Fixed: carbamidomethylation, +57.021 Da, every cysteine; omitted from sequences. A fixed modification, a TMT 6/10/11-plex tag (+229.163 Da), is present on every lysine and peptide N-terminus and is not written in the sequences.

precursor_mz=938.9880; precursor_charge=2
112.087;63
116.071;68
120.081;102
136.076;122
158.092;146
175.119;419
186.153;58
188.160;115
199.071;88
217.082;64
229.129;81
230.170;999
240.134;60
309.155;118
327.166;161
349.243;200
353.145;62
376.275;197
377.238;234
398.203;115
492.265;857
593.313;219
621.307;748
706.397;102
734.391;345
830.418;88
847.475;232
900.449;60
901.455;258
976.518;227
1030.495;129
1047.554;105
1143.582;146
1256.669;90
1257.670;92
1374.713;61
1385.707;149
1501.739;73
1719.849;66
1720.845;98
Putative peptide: FDEILEASD(-h2o)GIMVAR
Certainty: about even
Other contenders: FDEILEAS(-h2o)DGIMVAR - less likely
Precursor neutral mass: 1875.961 Da
Peak labels under the best match:
112.087;63 "imm. R-NH3"
116.071;68 "?"
120.081;102 "imm. F"
136.076;122 "?"
158.092;146 "y1-NH3"
175.119;419 "y1"
186.153;58 "?"
188.160;115 "?"
199.071;88 "?"
217.082;64 "?"
229.129;81 "y2-NH3"
230.170;999 "tag ion"
240.134;60 "?"
309.155;118 "?"
327.166;161 "?"
349.243;200 "a1"
353.145;62 "?"
376.275;197 "?"
377.238;234 "b1"
398.203;115 "?"
492.265;857 "b2"
593.313;219 "a3"
621.307;748 "b3"
706.397;102 "a4"
734.391;345 "b4"
830.418;88 "y8"
847.475;232 "b5"
900.449;60 "?"
901.455;258 "y9"
976.518;227 "b6"
1030.495;129 "y10"
1047.554;105 "b7"
1143.582;146 "y11"
1256.669;90 "y12"
1257.670;92 "y12 M+1"
1374.713;61 "?"
1385.707;149 "y13"
1501.739;73 "?"
1719.849;66 "?"
1720.845;98 "?"

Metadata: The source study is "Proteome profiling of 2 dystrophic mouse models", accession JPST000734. Sample species: Mus musculus. Experimental condition: strain: C57BL/6 background; material: tibialis anterior muscle; health: mixed: healthy and Duchenne muscular dystrophy models; time: 16 weeks of age; multiplexed genotypes: wild type, mdx, mdx52 (3 mice each); fraction: IEF fraction 07. The proteins were cleaved with trypsin. The mass spectrometer used was Q Exactive, with HCD as the fragmentation method.